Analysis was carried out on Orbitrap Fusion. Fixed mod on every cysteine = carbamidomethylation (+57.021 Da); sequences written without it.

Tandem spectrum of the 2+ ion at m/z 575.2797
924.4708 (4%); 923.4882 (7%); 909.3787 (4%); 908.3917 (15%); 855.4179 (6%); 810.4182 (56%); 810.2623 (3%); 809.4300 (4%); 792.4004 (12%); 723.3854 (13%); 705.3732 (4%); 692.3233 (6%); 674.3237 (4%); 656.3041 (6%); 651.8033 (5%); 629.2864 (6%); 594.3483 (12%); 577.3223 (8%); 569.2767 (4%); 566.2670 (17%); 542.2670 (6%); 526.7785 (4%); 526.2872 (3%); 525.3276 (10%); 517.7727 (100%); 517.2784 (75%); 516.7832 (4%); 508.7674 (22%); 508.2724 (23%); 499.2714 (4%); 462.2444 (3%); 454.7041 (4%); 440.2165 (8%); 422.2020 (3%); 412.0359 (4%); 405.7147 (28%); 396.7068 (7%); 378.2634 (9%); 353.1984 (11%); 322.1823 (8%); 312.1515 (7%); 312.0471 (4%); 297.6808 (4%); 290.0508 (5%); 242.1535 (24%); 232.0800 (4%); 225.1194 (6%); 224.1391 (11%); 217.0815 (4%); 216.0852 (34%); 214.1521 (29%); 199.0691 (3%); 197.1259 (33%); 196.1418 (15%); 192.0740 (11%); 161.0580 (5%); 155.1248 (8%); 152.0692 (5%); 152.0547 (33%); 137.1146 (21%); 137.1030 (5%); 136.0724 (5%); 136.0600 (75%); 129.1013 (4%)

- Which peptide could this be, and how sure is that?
  QLSES(ph)FK(+8)SK(+8)
Conf.: 98%

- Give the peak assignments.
  y1+ = 155.1248; y3+ = 378.2634; y4+ = 525.3276; y5+ = 692.3233; b2+ = 242.1535; b7+ = 908.3917; b7++ = 454.7041; y1-H2O+ = 137.1146; y5-H3PO4+ = 594.3483; y5-H3PO4++ = 297.6808; y6-H3PO4+ = 723.3854; y8-H3PO4+ = 923.4882; y8-H3PO4++ = 462.2444; b2-H2O+ = 224.1391; b2-NH3+ = 225.1194; b3-NH3+ = 312.1515; b4-H2O+ = 440.2165; b6-H3PO4+ = 674.3237; b7-H3PO4+ = 810.4182; b7-H3PO4++ = 405.7147; a2+ = 214.1521; prec-H3PO4++ = 526.2872; prec-H2O++ = 566.2670